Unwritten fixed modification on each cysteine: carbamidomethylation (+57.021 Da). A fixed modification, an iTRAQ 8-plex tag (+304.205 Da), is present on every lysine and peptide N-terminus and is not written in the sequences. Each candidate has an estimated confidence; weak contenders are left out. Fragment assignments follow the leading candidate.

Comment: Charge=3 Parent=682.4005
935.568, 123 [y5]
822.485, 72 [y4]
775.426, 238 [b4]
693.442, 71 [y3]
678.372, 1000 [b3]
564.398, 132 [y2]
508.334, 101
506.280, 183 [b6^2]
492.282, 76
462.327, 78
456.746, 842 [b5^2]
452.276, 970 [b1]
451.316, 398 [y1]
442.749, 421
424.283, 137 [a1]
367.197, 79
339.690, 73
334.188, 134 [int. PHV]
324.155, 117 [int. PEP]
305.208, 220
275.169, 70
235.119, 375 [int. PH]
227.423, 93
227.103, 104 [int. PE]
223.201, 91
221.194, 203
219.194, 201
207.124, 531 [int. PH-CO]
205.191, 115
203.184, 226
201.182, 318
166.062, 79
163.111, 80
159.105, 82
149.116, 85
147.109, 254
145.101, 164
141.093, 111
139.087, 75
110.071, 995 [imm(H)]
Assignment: FPEPHVVLEELK [99%]
Precursor error: -1.1 ppm; Intensity explained: 66%; Bond coverage: 10 of 11; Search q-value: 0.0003; Taxon: Capra hircus; Order not fixed by the main ion series: P2-E3

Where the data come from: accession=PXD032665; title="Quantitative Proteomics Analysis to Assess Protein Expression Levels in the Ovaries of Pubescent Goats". The specimen is from Capra hircus. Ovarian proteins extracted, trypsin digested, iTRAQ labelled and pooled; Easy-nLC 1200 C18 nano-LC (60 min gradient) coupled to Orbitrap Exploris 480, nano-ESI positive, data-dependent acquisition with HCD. Recorded for this sample: strain: Anhui white goat; material: ovary; itraq mix: prepubertal and pubertal ovaries. Proteins were proteolysed with trypsin.